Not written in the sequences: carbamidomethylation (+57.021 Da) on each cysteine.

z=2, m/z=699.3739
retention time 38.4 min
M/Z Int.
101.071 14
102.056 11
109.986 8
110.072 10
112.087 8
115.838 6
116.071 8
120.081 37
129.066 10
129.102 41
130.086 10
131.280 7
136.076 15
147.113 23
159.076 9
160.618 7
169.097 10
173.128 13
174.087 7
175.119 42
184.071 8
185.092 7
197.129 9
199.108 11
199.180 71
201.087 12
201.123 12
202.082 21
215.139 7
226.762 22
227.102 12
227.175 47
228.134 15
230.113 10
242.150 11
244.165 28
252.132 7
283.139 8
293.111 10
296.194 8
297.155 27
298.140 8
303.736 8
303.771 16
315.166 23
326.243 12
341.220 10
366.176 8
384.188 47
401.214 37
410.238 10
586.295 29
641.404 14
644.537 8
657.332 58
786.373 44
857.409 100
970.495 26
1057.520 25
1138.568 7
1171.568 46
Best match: ILNSLAEAGQPER - confident
Molecular formula: C59H100N18O21
Calculated monoisotopic mass: 1396.7310 Da
Mass error: +1.6 ppm
Backbone bonds with an ion: 9 of 12
Order taken from the database: G9-Q10, P11-E12
Peak annotations:
101.071  Q immonium
102.056  E immonium
112.087  R-17 immonium
129.066  int(AG)
173.128  int(SL-28)
174.087  int(NS-28)
175.119  y1
184.071  int(NS-18)
199.108  int(PE-28)
199.180  a2
201.087  int(AE)
201.123  int(SL)
202.082  int(NS)
227.102  int(PE)
227.175  b2
228.134  int(LN)
283.139  int(GQP)
297.155  int(LNS-18)
315.166  int(LNS)
341.220  b3
384.188  y3-17
401.214  y3
410.238  b4-18
586.295  y5
657.332  y6
786.373  y7
857.409  y8
970.495  y9
1057.520  y10
1171.568  y11

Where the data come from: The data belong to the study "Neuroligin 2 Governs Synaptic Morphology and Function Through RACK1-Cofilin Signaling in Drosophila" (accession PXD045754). The material is from Drosophila melanogaster. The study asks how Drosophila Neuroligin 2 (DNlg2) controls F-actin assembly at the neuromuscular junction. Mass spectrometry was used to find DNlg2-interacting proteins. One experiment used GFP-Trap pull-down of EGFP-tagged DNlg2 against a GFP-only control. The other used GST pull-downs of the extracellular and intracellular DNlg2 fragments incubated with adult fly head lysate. Proteins were digested with trypsin. Fragmentation by HCD; spectra measured on Q Exactive.